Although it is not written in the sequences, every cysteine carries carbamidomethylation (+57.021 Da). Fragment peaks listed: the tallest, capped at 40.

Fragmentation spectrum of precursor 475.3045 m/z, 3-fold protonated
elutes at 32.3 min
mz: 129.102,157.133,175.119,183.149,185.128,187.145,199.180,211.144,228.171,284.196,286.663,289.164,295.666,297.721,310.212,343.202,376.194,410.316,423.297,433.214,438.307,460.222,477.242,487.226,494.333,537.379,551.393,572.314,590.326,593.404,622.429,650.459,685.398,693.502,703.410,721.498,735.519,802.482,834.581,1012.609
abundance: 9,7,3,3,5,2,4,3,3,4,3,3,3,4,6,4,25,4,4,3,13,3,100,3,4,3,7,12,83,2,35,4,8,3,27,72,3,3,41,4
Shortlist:
1. ALVKPIVILTSNR, very high, 99%
Elemental formula: C65H118N18O17 | Calculated mass: 1422.8922 Da | Error: -0.4 ppm | Share of listed intensity explained: 90% | Bond coverage: 10 of 12 | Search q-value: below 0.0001 | Protein match: AAA domain (Dynein-like subfamily) (FEAC_06370, A0A0D8FW56) | Species: Ferrimicrobium acidiphilum | Precursor neutral mass: 1422.892 Da | Residues the ladder does not order: A1-L2, P5-I6
Ions assigned:
- 157.133: a2
- 175.119: y1
- 183.149: internal-PI-CO
- 185.128: b2
- 211.144: internal-PI
- 228.171: internal-VK
- 284.196: b3
- 286.663: y5-H2O++
- 289.164: y2
- 295.666: y5++
- 310.212: internal-PIV
- 343.202: y6-H2O++
- 376.194: y3
- 423.297: internal-PIVI
- 438.307: internal-LVKP
- 477.242: y4
- 572.314: y5-H2O
- 590.326: y5
- 622.429: b6
- 685.398: y6-H2O
- 693.502: a7
- 703.410: y6
- 721.498: b7
- 802.482: y7
- 834.581: b8
- 1012.609: y9

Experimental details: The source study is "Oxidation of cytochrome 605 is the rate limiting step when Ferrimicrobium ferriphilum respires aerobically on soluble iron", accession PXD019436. The origin of the sample is Ferrimicrobium acidiphilum DSM 19497. The study asks which respiratory proteins let the acidophilic actinobacterium Ferrimicrobium acidiphilum oxidise extracellular ferrous iron, combining in situ absorbance kinetics on intact cells with genomic and proteomic analysis. For the proteome, a single cell pellet was digested and fractionated offline into 12 fractions, each analysed by LC-MS/MS. Sample conditions: strain: DSM 19497; material: cells. Enzymatic digestion was performed using trypsin. MS instrument: Orbitrap Fusion | fragmentation: HCD.